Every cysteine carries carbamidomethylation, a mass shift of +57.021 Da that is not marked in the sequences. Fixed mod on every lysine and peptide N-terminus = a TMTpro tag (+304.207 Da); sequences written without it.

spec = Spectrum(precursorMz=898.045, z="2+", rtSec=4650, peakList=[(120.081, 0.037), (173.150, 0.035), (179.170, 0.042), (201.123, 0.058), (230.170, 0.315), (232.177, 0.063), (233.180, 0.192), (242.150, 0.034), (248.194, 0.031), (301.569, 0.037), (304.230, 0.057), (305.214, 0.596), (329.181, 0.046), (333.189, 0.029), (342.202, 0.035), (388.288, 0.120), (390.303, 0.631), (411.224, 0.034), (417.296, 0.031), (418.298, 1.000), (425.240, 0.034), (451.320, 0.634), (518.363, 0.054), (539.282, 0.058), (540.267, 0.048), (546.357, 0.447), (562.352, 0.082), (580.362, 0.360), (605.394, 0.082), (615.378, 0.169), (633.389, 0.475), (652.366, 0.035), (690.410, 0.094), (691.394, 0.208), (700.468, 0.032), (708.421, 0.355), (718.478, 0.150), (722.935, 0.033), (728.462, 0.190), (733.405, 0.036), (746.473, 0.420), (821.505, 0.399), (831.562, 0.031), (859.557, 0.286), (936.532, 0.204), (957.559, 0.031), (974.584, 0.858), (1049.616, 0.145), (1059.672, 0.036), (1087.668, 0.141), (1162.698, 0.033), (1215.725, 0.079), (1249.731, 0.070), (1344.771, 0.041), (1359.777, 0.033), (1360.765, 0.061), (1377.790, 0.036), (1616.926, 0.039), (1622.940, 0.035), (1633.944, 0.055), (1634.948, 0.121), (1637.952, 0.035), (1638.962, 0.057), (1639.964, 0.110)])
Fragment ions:
internal SL 201.123
internal IQ 242.150
cleaved tag 305.214
internal QSL 329.181
internal LLD 342.202
a1 390.303
b1 418.298
y1 451.320
a2 518.363
b2 546.357
y2-18 562.352
y2 580.362
a3 605.394
b3-18 615.378
b3 633.389
y3-18 690.410
y3-17 691.394
y3 708.421
a4 718.478
b4-18 728.462
b4 746.473
y4 821.505
a5 831.562
b5 859.557
y5 936.532
b6-17 957.559
b6 974.584
y6 1049.616
a7 1059.672
b7 1087.668
y7 1162.698
b8 1215.725
y8 1249.731
b9 1344.771
y9-18 1359.777
y9-17 1360.765
y9 1377.790
First choice: IQSLLDIQEK (0.99)
PTMs: only the fixed ones | Calculated mass: 1794.0748 Da | Backbone bonds with an ion: 9 of 9 | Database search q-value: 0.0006 | Protein: Ubiquitin carboxyl-terminal hydrolase 7 (Usp7, Q4VSI4) | Residues: 1025-1034

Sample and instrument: Sample from Rattus norvegicus. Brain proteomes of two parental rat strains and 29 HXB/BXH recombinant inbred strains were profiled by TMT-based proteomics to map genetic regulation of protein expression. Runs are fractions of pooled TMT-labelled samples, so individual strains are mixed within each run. The sample: material: whole brain. Protease used: trypsin. Measured on Orbitrap Fusion (HCD).